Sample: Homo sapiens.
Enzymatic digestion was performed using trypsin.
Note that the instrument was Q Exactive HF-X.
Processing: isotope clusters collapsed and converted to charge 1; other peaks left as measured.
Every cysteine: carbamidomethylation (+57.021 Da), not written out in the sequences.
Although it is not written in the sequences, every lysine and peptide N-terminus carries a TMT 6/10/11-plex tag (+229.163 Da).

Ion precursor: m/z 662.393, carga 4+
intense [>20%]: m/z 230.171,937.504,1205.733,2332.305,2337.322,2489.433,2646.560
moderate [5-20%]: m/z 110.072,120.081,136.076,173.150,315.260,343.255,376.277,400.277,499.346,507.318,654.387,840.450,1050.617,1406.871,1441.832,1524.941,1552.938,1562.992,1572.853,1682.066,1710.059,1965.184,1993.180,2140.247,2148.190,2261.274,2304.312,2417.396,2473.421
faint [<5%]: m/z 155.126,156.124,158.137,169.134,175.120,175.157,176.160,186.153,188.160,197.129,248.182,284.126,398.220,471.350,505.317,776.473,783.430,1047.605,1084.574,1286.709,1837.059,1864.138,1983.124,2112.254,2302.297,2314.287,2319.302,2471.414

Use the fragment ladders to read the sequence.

Precursor m/z 662.393 at 4+ works out to 2645.543 Da neutral mass.

The y-ion series, read from the C-terminus, with a start of 19.018 (water plus a proton):
y1 376.277: +357.259 = K(+229.16)
y2 507.318: +131.041 = M
y3 654.387: +147.069 = F
y4 783.430: +129.043 = E
y5 840.450: +57.020 = G
y6 937.504: +97.054 = P
y7 1084.574: +147.070 = F
y8 1441.832: +357.258 = K(+229.16)
y? 2304.312: +862.480 = residues left unassigned
What remains between the final y ion and the whole peptide (MH+)? 342.24 = L/I with the terminal +229.16

b series | from N-terminus | start H+ (1.007):
b1 343.255: +342.248 = L/I with the terminal +229.16
b2 400.277: +57.022 = G
b3 499.346: +99.069 = V
b? 1205.733: +706.387 = residues left unassigned
b? 1562.992: +357.259 = K(+229.16)
b? 1710.059: +147.067 = F
b? 1864.138: +154.079 = a mass that would fit G + P
b? 1993.180: +129.042 = E
b? 2140.247: +147.067 = F
Gap from the last b ion to MH+ - H2O: 488.29 = a mass that would fit K(+229.16) + M

These steps get as far as LGV{706.387}KFPGEFMK, leaving the gaps open. I and L are not distinguished.

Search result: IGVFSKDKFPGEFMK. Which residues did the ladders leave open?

FSK[TMT6plex]D accounts for the 706.387 gap (calc. 706.385).
Peptide mass: 2645.543 Da (calculated).

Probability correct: 99%
Fragment matches: 120.081 imm F, 230.171 tag ion, 284.126 int PGE, 315.260 a1, 343.255 b1, 376.277 y1, 400.277 b2, 471.350 a3, 499.346 b3, 507.318 y2, 654.387 y3, 783.430 y4, 840.450 y5, 937.504 y6, 1084.574 y7, 1205.733 b7, 1441.832 y8, 1562.992 b8, 1682.066 a9, 1710.059 b9, 1864.138 b11, 1965.184 a12, 1983.124 y11-H2O, 1993.180 b12, 2112.254 a13, 2140.247 b13, 2304.312 y14, 2646.560 precursor